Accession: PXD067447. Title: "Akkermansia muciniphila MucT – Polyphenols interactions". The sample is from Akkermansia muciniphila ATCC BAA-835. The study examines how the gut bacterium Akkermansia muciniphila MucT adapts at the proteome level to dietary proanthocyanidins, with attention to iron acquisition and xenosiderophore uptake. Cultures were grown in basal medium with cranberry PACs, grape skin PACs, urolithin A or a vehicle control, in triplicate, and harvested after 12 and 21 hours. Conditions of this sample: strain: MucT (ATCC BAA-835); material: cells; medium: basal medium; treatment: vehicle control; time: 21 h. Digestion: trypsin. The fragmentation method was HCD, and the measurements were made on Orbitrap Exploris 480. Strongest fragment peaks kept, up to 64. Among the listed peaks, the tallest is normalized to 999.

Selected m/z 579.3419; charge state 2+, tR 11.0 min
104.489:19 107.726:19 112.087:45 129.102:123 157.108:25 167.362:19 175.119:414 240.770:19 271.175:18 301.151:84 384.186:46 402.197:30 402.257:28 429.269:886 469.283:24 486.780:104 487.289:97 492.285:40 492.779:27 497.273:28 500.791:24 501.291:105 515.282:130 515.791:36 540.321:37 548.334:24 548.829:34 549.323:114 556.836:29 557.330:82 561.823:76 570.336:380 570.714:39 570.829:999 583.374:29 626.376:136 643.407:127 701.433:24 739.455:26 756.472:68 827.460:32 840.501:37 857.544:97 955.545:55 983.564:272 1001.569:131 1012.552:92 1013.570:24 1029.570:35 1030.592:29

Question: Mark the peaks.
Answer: 175.119: y_1 | 402.257: y_3 | 429.269: y_8++ | 486.780: y_9++ | 1029.570: y_10 | 301.151: b_3 | 402.197: b_4 | 515.282: b_5 | 827.460: b_9 | 983.564: b_10 | 492.285: b_10++ | 157.108: y_1-H2O | 626.376: y_6-NH3 | 739.455: y_7-NH3 | 840.501: y_8-NH3 | 1012.552: y_10-NH3 | 384.186: b_4-H2O | 497.273: b_5-H2O | 487.289: a_5 | 570.336: prec-H2O++ | 570.829: prec-NH3++ | 112.087: imm. R-NH3

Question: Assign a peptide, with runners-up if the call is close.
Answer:
  KGDTLGAIARR 0.99